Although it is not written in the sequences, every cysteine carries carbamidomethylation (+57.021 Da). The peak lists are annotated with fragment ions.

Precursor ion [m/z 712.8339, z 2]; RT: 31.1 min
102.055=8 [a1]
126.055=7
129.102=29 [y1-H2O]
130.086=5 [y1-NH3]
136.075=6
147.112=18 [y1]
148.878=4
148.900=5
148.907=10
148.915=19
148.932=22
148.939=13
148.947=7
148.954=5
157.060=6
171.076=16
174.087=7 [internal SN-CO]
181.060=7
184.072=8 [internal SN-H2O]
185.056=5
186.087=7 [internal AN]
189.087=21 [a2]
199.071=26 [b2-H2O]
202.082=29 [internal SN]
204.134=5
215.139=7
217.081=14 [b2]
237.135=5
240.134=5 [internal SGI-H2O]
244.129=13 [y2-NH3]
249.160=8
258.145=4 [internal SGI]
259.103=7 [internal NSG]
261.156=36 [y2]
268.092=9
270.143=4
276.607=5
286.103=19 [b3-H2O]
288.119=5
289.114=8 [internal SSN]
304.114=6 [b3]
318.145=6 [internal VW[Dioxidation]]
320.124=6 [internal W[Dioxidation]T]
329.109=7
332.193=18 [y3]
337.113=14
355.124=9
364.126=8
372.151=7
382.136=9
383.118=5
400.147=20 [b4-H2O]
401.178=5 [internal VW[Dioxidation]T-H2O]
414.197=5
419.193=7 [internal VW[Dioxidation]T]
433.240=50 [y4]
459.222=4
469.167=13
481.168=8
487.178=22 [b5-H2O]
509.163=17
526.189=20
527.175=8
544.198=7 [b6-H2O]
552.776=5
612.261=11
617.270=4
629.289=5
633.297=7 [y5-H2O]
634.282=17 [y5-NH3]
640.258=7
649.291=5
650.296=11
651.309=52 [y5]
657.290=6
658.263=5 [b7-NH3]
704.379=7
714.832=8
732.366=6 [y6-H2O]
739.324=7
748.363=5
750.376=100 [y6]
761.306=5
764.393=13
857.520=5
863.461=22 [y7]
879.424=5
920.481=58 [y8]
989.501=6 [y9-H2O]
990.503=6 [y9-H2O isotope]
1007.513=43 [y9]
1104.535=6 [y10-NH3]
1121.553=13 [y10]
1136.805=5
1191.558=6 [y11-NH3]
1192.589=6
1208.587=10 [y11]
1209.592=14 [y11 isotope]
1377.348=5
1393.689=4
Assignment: ESSNSGIVW[Dioxidation]TANK (prob. 90%)
Chemical formula: C59H93N17O24 | Calculated mass: 1423.6579 Da | Matched intensity: 64% | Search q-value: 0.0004 | Measured neutral mass: 1423.653 Da | Order taken from the database: E1-S2

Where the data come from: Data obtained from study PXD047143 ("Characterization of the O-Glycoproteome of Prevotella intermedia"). Sampled organism(s): Prevotella intermedia ATCC 25611 = DSM 20706. Digested with trypsin. Recorded on Orbitrap Fusion Lumos.